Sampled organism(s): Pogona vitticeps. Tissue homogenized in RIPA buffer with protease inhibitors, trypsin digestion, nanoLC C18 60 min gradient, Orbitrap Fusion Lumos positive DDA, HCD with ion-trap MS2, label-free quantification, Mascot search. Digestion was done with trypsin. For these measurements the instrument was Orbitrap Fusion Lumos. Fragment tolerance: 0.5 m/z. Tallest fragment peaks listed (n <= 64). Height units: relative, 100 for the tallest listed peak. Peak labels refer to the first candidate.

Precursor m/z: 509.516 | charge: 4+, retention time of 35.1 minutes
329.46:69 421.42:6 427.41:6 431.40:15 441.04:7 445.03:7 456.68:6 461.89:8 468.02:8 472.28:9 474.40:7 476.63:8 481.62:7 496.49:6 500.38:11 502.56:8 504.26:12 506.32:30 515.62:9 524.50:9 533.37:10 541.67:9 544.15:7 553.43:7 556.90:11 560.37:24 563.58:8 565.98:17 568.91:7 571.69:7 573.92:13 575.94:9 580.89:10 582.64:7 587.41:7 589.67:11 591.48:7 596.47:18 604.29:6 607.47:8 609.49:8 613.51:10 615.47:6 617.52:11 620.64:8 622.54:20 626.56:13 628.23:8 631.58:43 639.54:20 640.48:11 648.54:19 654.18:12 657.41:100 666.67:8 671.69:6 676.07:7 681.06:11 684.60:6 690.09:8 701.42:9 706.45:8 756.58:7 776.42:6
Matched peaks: 657.41 y5, 329.46 y5(2+), 631.58 b12-18(2+), 560.37 y4, 648.54 b6, 431.40 y3, 533.37 b10(2+) or a5, 756.58 y6, 776.42 b7
Top hit: SSTRESKSTTLTVPEQQR [near certain, 99%]
Modified residues: none; Formula: C82H143N27O33; Theoretical neutral mass: 2034.0342 Da; Bond coverage: 6 of 17; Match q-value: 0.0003; Protein's organism: Pogona vitticeps; Observed mass: 2034.035 Da